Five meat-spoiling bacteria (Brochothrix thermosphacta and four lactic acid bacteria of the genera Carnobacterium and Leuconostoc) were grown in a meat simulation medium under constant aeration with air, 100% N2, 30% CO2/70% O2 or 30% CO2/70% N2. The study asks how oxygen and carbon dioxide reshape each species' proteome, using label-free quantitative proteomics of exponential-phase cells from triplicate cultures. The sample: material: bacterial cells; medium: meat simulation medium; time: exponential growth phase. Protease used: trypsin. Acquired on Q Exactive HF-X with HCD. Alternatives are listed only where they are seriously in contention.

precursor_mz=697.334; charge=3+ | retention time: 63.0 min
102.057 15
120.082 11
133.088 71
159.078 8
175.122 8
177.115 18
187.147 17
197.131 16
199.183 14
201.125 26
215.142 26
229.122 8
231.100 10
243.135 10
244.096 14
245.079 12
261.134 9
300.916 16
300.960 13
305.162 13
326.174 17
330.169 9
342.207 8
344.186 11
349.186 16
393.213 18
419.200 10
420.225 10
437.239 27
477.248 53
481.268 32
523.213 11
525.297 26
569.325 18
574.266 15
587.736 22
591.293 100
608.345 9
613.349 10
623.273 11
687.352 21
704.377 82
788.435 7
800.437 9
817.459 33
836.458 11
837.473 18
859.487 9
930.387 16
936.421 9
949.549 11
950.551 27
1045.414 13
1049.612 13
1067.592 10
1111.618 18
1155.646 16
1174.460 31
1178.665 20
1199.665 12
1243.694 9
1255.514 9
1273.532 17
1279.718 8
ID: DAGLSFSDIDEVILNGGSTR + an aluminium ion in place of three protons (+23.958 Da) (site open) 90%
Explained peaks: 175.122: y1+, 420.225: y4+, 477.248: y5+, 591.293: y6+, 704.377: y7+, 817.459: y8+, 244.096: b3+, 930.387: b9+, 1045.414: b10+, 1174.460: b11+, 1273.532: b12+, 574.266: y6-NH3+, 687.352: y7-NH3+, 800.437: y8-NH3+, 1255.514: b12-H2O+, 159.078: a2+, 342.207: int. EVI, 102.057: Imm-E, 120.082: Imm-F